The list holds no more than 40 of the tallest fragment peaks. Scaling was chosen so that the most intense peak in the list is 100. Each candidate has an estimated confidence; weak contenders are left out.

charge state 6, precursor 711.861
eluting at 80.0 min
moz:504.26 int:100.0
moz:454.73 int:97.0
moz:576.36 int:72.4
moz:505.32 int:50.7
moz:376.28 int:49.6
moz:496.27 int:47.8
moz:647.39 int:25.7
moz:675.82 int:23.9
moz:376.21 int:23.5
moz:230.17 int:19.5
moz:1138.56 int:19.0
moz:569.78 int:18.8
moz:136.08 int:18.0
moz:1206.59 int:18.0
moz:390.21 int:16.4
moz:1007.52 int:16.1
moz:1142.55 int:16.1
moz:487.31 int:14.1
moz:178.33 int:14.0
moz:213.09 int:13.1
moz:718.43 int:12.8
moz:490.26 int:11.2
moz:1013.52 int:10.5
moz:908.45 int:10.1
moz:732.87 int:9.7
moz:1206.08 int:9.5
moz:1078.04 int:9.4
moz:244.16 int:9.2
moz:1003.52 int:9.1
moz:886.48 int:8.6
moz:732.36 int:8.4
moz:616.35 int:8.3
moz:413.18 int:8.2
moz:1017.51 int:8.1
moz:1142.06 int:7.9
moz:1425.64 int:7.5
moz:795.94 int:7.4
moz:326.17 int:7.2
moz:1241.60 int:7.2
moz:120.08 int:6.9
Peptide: [TMT6plex]-EHPWEVMPDLYFYRDPEEIEK[TMT6plex]EEQAAAEK[TMT6plex] (fairly high)
Formula: C185[13C]12H292N41[15N]3O59S; Intensity explained: 81%; Bonds covered: 13 of 28; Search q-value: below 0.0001; Stretches of unproven order: E1-H2, P3-W4, P8-D9, Y11-I19, E20-Q24
Matched peaks:
120.08: immonium F
136.08: immonium Y
213.09: PD internal
230.17: whole tag
244.16: y2-H2O^2+
326.17: PDL internal
376.28: y1
390.21: b4^2+
413.18: PWE internal
454.73: b5^2+
487.31: y2-H2O
496.27: b2
504.26: b6^2+
505.32: y2
569.78: b7^2+
576.36: y3
616.35: EK[TMT6plex]E internal
647.39: y4
675.82: b9^2+
718.43: y5
732.36: b10^2+
732.87: b10^2+ 13C
795.94: y10^2+
908.45: b5
1007.52: b6
1138.56: b7

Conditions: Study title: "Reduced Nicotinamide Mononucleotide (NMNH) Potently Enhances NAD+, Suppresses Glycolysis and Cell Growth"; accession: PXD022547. The sample material stems from Homo sapiens. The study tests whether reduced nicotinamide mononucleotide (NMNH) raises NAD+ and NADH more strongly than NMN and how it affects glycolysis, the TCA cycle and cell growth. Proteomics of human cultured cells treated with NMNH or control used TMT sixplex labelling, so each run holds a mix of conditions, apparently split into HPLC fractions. Conditions of this sample: material: cultured cells. Proteins were subjected to digestion with trypsin. Which instrument and fragmentation? Orbitrap Fusion Lumos and HCD.